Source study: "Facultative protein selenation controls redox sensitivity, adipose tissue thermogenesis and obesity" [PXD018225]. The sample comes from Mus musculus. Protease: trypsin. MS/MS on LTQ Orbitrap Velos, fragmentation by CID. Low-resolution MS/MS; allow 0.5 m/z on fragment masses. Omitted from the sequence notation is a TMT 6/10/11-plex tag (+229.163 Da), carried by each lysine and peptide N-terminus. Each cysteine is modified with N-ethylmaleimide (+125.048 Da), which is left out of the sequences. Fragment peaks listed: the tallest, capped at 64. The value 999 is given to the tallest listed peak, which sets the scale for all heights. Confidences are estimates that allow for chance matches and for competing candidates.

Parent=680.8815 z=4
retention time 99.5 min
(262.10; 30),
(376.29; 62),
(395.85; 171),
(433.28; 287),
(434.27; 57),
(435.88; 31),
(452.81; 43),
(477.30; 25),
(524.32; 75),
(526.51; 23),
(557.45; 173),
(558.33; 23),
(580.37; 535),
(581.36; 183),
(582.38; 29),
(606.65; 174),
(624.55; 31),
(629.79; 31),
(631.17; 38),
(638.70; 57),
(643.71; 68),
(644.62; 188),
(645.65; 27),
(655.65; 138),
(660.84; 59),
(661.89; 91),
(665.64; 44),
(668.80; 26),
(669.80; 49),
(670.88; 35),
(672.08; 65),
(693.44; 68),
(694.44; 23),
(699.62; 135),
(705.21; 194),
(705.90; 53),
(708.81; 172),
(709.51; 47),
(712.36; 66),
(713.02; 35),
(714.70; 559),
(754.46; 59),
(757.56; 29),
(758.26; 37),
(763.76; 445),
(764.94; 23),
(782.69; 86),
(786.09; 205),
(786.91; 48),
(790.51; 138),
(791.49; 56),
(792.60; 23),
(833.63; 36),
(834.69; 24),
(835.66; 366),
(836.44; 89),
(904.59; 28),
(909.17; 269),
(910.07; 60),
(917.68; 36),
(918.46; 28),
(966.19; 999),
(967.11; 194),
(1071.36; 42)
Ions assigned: 376.29 is y1; 395.85 is y5^2; 433.28 is y2; 434.27 is y2 iso1; 580.37 is y3; 581.36 is y3 iso1; 655.65 is b8^2; 693.44 is y4; 694.44 is y4 iso1; 705.90 is y10^2; 712.36 is b9^2; 786.09 is b10^2; 790.51 is y5; 791.49 is y5 iso1; 835.66 is b11^2; 904.59 is y6; 909.17 is b12^2; 966.19 is b13^2
Assignment: DKETGM[Oxidation]SSLFVFNPIFGK [99%]
PTMs: oxidation on M6 | Elemental formula: C117[13C]12H201N24[15N]3O34S | Theoretical neutral mass: 2719.4864 Da | Precursor error: +3.9 ppm | Intensity explained: 49% | Cleavages seen: 10 of 17 | Observed mass: 2719.497 Da | Order not shown by the fragments: D1-S8